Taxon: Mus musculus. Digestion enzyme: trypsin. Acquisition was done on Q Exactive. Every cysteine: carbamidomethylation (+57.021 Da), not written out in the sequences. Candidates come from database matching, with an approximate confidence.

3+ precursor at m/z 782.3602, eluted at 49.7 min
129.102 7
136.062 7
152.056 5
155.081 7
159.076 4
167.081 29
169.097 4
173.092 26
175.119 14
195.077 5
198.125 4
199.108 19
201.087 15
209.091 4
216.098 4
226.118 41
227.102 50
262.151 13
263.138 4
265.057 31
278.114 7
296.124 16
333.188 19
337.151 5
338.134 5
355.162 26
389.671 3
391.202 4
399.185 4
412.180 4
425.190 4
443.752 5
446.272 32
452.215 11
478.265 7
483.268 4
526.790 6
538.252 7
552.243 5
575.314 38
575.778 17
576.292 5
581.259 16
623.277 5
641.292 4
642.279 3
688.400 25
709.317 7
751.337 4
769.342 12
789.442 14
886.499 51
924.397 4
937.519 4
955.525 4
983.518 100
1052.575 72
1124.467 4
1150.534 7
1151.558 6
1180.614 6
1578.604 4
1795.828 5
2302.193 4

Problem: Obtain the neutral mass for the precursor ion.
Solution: Mass (neutral) 2344.059 Da, computed as (m/z − 1.00728) × 3.

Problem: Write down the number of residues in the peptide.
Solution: Residues: 23.

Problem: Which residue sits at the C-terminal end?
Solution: Arginine, symbol R.

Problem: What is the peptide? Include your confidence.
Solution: AEPEPQEGASAGAPS(ph)PTLELASR
Certainty: almost certain

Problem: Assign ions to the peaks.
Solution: internal AS at 159.08, internal AP at 169.10, a2 at 173.09, y1 at 175.12, internal PQ-CO at 198.13, internal PT at 199.11, b2 at 201.09, internal EP-H2O at 209.09, internal GAS at 216.10, internal PQ at 226.12, internal EP at 227.10, y2 at 262.15, internal PS(ph) at 265.06, y3 at 333.19, internal EPQ-H2O at 337.15, internal EPQ at 355.16, internal PQEG at 412.18, y8++ at 443.75, y4 at 446.27, internal PEPQ at 452.22, y9-H3PO4++ at 478.27, y10-H3PO4++ at 526.79, y5 at 575.31, y10++ at 575.78, internal PEPQE at 581.26, y6 at 688.40, y7 at 789.44, y8 at 886.50, y9-H3PO4 at 955.53, y10-H3PO4 at 1052.58

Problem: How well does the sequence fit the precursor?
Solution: The expected m/z is 782.3601, making the error +0.2 ppm.

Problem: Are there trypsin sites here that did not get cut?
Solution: None were missed.

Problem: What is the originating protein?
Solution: BTB/POZ domain-containing protein KCTD12 (Kctd12, Q6WVG3), residues 164 to 186.